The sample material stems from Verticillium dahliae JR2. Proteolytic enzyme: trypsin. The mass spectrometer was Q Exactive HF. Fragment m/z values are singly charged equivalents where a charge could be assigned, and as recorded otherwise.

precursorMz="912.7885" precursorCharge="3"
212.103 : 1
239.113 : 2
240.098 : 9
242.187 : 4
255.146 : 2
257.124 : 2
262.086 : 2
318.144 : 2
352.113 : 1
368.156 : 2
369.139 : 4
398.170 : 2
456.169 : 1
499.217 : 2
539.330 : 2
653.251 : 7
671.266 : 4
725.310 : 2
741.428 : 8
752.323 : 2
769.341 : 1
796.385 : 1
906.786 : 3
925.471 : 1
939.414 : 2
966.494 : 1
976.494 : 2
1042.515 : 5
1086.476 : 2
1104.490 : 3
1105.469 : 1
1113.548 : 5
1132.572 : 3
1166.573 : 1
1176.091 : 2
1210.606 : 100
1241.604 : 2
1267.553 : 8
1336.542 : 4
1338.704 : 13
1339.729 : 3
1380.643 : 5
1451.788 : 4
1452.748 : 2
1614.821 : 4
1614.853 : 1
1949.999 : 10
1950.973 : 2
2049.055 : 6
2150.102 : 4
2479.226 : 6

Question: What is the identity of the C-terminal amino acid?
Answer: Arginine [R].

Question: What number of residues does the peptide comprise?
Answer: 25 amino acid residues.

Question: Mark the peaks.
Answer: 539.330 [y(5)]; 741.428 [y(7)]; 1042.515 [y(10)]; 1113.548 [y(11)]; 1210.606 [y(12)]; 1338.704 [y(13)]; 1451.788 [y(14)]; 1614.853 [y(15)]; 1949.999 [y(18)]; 2049.055 [y(19)]; 2150.102 [y(20)]; 1132.572 [y(21)²⁺]; 1176.091 [y(22)²⁺]; 257.124 [b(2)]; 255.146 [y(2)-NH3]; 966.494 [y(18)-H2O²⁺]; 239.113 [b(2)-H2O]; 240.098 [b(2)-NH3]; 368.156 [b(3)-H2O]; 369.139 [b(3)-NH3]; 456.169 [b(4)-NH3]; 671.266 [b(6)-NH3]; 769.341 [b(7)-H2O]; 1104.490 [b(10)-H2O]; 1105.469 [b(10)-NH3]; 1267.553 [b(11)-H2O]; 1380.643 [b(12)-H2O]; 906.786 [p-H2O³⁺]; 242.187 [int(LK)]; 398.170 [int(SFY)]; 499.217 [int(TSFY)]

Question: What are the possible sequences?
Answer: QQESNTVTSFYLKPAEGDTTGPLPR
Est. probability: 0.99
Other contenders: none

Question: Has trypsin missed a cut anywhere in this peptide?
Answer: No missed sites.